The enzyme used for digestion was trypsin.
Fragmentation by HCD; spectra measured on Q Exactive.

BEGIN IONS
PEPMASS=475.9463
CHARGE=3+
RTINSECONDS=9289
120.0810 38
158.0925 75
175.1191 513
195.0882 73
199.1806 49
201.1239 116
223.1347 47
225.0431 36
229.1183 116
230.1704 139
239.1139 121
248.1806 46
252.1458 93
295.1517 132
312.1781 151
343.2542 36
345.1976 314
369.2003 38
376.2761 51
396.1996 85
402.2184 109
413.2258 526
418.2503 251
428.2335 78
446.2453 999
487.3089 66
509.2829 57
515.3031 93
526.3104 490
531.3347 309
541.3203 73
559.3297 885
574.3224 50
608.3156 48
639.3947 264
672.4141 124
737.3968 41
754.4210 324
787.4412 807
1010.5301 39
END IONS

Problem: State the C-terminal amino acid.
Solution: Arginine [R].

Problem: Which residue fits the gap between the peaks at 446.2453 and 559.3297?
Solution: Gap: 113.0844 | Match: leucine or isoleucine (L/I) | Residue mass: 113.0841

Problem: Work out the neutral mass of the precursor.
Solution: 1424.817 Da, i.e. (m/z − 1.00728) × 3.

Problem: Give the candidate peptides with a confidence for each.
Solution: [TMT6plex]-DTIIDIITHR (confidence 0.99)

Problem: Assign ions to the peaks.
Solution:
b2: 446.2453
b3: 559.3297
b5: 787.4412
y3: 413.2258
y1: 175.1191
y4: 526.3104
y6: 754.4210
b1: 345.1976
a3: 531.3347
y5: 639.3947
a2: 418.2503
y2: 312.1781
tag ion: 230.1704
y2-NH3: 295.1517
b4: 672.4141
int TH: 239.1139
int ID-CO: 201.1239
int ID: 229.1183
y3-NH3: 396.1996
b2-H2O: 428.2335
y1-NH3: 158.0925
y9++: 541.3203
y4-NH3: 509.2829
y6-NH3: 737.3968
y6-NH3++: 369.2003

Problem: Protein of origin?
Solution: Annexin A6 (ANXA6, P08133), residues 384 to 393.

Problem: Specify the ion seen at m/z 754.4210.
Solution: mz=754.4210; ion=y6; description=the last 6 residues (DIITHR), charge 1+

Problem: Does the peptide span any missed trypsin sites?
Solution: No missed sites.

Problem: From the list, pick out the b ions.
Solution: b1, b2, b3, b4 and b5.